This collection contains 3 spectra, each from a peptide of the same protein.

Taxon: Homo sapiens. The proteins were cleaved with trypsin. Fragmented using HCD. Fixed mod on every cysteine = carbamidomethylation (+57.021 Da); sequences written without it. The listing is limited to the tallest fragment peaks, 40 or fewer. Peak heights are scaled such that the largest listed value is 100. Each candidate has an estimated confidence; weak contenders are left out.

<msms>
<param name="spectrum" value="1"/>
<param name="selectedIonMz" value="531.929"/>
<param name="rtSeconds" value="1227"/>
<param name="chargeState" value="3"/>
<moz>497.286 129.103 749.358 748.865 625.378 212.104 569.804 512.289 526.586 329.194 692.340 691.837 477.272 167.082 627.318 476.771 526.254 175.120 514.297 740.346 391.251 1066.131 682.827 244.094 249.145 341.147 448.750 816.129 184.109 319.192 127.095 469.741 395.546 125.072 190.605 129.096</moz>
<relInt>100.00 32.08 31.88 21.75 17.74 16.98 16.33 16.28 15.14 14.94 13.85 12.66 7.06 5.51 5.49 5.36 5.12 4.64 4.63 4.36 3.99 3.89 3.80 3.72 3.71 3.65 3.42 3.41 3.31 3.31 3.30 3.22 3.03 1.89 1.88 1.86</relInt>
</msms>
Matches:
1) PNEDDAGNGVKPAPGR	99%
Interpreted peaks:
y1 +R	175.120
y3 +PG	329.194
y5 +PA	497.286
y5^2	249.145
y6 +K	625.378
y10^2	476.771
y11^2 +A	512.289
y12^2 +D	569.804
y13^2 +D	627.318
y14^2 +E	691.837
y15^2 +N	748.865
b2 +PN	212.104
b3 +E	341.147
y15-NH3^2	740.346
a2	184.109
precursor-NH3^3	526.254
int NE	244.094
y14^2 iso1	692.340

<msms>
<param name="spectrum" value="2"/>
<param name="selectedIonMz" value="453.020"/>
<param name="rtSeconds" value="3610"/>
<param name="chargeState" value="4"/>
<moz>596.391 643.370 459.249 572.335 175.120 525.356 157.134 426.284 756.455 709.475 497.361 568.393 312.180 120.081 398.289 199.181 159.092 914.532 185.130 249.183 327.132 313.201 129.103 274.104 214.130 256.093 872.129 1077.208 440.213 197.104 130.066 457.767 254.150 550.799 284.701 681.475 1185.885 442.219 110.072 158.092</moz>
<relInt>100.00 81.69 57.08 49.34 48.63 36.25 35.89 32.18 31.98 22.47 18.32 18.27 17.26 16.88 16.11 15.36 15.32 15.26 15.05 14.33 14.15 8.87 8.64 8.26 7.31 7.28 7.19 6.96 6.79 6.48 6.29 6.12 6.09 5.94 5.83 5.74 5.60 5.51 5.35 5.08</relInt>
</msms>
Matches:
1) GRVLVALADGTLAIFHR	99%
Interpreted peaks:
y1 +R	175.120
y2 +H	312.180
y3 +F	459.249
y4 +I	572.335
y5 +A	643.370
y6 +L	756.455
y8 +GT	914.532
y8^2	457.767
y10^2 +AD	550.799
b2 +GR	214.130
b3 +V	313.201
b4 +L	426.284
b5 +V	525.356
b6 +A	596.391
b7 +L	709.475
y1-NH3	158.092
y3-NH3	442.219
b2-NH3	197.104
a4	398.289
a5	497.361
a6	568.393
int AL-CO	157.134
int AL	185.130
int DGT-H2O	256.093
int DGT	274.104
imm(H)	110.072
imm(F)	120.081

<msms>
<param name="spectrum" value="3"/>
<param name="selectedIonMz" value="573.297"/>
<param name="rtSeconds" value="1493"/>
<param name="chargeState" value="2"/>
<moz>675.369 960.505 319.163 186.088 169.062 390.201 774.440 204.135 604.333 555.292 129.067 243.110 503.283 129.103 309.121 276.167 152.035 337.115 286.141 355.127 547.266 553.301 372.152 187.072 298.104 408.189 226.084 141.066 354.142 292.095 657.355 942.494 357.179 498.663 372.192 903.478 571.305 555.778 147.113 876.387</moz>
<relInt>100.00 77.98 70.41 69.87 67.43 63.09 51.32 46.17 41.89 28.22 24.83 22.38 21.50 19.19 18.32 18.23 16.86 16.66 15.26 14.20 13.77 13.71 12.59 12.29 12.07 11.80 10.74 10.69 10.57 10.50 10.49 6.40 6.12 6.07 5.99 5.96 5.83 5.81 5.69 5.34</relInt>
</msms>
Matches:
1) GQGEVATIAN(+0.98)GK	99%
Interpreted peaks:
y1 +K	147.113
y2 +G	204.135
y3 +N(+0.98)	319.163
y4 +A	390.201
y5 +I	503.283
y6 +T	604.333
y7 +A	675.369
y8 +V	774.440
y9 +E	903.478
y10 +G	960.505
b2 +GQ	186.088
b3 +G	243.110
b4 +E	372.152
y1-H2O	129.103
y4-H2O	372.192
y7-H2O	657.355
y10-H2O	942.494
b2-NH3	169.062
b3-NH3	226.084
b4-H2O	354.142
b4-NH3	355.127
int GE	187.072
int GEV	286.141
int GEVA	357.179

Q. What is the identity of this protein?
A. C-Jun-amino-terminal kinase-interacting protein 3 (MAPK8IP3, Q9UPT6).

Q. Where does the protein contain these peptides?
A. PNEDDAGNGVKPAPGR (720-735), GQGEVATIANGK (874-885), GRVLVALADGTLAIFHR (1010-1026).

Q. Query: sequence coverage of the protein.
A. Coverage: 45 of 1336 residues, 3%.